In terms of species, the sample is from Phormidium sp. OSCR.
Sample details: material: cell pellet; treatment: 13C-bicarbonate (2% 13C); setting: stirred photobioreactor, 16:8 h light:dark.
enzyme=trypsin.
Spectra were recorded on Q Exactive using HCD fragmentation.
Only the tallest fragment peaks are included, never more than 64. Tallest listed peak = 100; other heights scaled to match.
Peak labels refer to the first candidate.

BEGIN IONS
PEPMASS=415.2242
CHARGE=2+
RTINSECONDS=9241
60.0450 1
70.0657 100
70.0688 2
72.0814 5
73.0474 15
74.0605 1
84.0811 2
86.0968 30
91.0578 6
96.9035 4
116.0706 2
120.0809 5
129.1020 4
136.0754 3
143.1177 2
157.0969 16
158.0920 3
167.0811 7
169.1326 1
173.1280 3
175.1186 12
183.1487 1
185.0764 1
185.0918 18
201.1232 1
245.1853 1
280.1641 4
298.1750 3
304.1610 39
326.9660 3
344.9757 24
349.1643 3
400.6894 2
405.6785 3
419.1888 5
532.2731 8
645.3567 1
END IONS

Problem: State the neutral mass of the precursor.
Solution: 828.434 Da = 2 × (m/z − 1.00728).

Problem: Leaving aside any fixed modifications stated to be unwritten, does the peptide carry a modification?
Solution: No, there is none to report.

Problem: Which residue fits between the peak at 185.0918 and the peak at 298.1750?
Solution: The residue mass of leucine or isoleucine (L/I) is 113.0841, which matches the gap of 113.0832.

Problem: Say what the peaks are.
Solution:
- 70.0657: immonium P
- 304.1610: y2+
- 86.0968: immonium L/I
- 185.0918: b2+
- 157.0969: a2+
- 175.1186: y1+
- 532.2731: y4+
- 167.0811: b2-H2O+
- 419.1888: y3+
- 280.1641: b3-H2O+
- 158.0920: y1-NH3+
- 173.1280: int. SI-CO
- 298.1750: b3+
- 645.3567: y5+
- 201.1232: int. SI
- 60.0450: immonium S

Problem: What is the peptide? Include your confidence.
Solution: PSILDER
Chance of being right: 98%

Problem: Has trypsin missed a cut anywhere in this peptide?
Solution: No.